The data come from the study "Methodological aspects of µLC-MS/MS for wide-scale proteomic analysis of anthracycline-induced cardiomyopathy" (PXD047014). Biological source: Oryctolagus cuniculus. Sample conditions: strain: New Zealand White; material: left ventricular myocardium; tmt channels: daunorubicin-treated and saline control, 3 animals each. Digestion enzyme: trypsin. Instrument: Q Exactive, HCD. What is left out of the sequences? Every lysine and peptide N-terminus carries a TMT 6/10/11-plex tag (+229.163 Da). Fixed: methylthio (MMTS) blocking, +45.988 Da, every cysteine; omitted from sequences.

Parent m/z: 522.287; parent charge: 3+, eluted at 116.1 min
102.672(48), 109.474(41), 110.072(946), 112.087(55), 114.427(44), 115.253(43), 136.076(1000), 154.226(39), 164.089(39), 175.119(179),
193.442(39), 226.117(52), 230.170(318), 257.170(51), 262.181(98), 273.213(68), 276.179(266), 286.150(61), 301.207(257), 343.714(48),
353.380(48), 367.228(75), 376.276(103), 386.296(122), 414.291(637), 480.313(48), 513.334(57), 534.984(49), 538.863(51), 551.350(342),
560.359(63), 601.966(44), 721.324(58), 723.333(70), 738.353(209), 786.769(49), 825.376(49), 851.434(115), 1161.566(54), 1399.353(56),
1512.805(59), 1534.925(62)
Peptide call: AIHYLNTGYQR (confident)
Calculated monoisotopic mass: 1563.8361 Da; Backbone bonds with an ion: 6 of 10; From protein: Alpha-2-macroglobulin (A2M, G1SQ70); Residues whose order the peaks leave open: N6-Q10
Peak labels: imm(H) = 110.072, imm(R-NH3) = 112.087, imm(Y) = 136.076, y1 = 175.119, whole tag = 230.170, a1 = 273.213, b3++ = 276.179, y2-NH3 = 286.150, b1 = 301.207, a2 = 386.296, b2 = 414.291, b3 = 551.350, y6-NH3 = 721.324, y6 = 738.353, y7 = 851.434